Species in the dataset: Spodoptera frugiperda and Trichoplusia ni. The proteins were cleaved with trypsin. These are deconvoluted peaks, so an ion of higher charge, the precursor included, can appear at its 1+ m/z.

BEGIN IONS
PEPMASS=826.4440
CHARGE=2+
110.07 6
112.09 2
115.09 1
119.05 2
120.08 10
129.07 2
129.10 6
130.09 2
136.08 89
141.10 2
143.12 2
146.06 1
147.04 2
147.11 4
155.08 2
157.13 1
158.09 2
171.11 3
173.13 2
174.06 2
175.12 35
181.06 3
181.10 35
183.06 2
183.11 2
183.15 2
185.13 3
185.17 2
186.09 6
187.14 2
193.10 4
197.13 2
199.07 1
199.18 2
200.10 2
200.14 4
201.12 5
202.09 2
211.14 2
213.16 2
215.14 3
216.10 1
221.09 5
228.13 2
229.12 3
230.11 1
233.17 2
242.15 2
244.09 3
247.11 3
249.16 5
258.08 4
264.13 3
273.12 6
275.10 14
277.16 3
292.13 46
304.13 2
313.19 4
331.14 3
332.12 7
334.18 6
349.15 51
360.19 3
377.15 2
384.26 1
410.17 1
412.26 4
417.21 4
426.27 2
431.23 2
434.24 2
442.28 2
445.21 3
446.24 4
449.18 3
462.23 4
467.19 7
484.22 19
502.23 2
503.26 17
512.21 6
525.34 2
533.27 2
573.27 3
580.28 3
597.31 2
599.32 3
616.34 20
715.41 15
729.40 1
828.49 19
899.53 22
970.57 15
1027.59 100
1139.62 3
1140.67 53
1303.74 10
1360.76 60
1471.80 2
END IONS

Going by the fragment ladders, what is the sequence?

At charge 2+, a precursor m/z of 826.4440 gives a neutral mass of 1650.873 Da.

Take water plus a proton (19.018) as the start and read the y series from the C-terminus:
y1 175.12: +156.10 = R
y ion 446.24: +271.12 = maybe D + R; order not shown
y ion 503.26: +57.02 = G
y ion 616.34: +113.08 = L/I
y ion 715.41: +99.07 = V
y ion 828.49: +113.08 = L/I
y ion 899.53: +71.04 = A
y ion 970.57: +71.04 = A
y ion 1027.59: +57.02 = G
y ion 1140.67: +113.08 = L/I
y ion 1303.74: +163.07 = Y
y ion 1360.76: +57.02 = G
Remainder from the last y ion to MH+: 291.12 = maybe Q + Y; order not shown

b ladder from the N-terminus, baseline proton = 1.007:
b2 292.13: +291.12 = maybe Q + Y; order not shown
b3 349.15: +57.02 = G
b4 512.21: +163.06 = Y

Sequence with mass gaps: [291.12 Da]GYLGAALVLG[271.12 Da]R. L is written for L/I.

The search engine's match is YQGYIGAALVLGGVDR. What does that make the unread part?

291.12 Da is YQ, whose residues add up to 291.122.
271.12 Da is GVD, whose residues add up to 271.117.
Total: 1650.873 Da calculated, 1650.873 Da from the precursor.

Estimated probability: 99%
Interpreted peaks: y11 = 1027.59, imm(Y) = 136.08, y14 = 1360.76, y12 = 1140.67, b3 = 349.15, b2 = 292.13, y1 = 175.12, y9 = 899.53, y6 = 616.34, a4 = 484.22, y8 = 828.49, y5 = 503.26, y7 = 715.41, y10 = 970.57, b2-NH3 = 275.10, y13 = 1303.74, b3-NH3 = 332.12, QG internal = 186.09, b4 = 512.21, GYI internal = 334.18, y2-NH3 = 273.12, YI-CO internal = 249.16, GY internal = 221.09, QGYI internal = 462.23, IGAA internal = 313.19, GY-CO internal = 193.10, y4 = 446.24, b3-H2O = 331.14, y6-NH3 = 599.32, a2 = 264.13, AL internal = 185.13, YI internal = 277.16, IG internal = 171.11, LGG internal = 228.13, y1-NH3 = 158.09, imm(R-NH3) = 112.09, GAA internal = 200.10, IGA internal = 242.15, y15-NH3 = 1471.80, GA internal = 129.07, LV-CO internal = 185.17, LV internal = 213.16, IG-CO internal = 143.12, AL-CO internal = 157.13